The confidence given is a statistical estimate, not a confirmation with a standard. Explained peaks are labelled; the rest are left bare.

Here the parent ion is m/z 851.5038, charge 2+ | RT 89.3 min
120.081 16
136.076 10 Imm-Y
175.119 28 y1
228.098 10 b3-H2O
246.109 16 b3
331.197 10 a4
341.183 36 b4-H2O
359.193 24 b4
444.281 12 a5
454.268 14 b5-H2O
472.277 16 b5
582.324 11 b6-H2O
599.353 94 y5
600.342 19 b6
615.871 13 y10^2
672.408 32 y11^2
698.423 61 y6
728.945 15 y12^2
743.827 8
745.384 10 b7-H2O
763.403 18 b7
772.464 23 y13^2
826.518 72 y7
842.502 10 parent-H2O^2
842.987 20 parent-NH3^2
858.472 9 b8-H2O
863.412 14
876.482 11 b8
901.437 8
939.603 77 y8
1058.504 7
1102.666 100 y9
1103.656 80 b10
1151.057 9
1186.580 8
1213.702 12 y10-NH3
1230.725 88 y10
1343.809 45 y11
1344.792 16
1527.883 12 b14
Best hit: SASILQYLKVPLVDR (confidence 0.99)
Modifications: none
Elemental formula: C78H132N20O22
Theoretical neutral mass: 1700.9825 Da
Observed mass: 1700.993 Da

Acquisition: Proteolytic enzyme: trypsin. Precursors were fragmented using HCD; instrument: Orbitrap Fusion Lumos.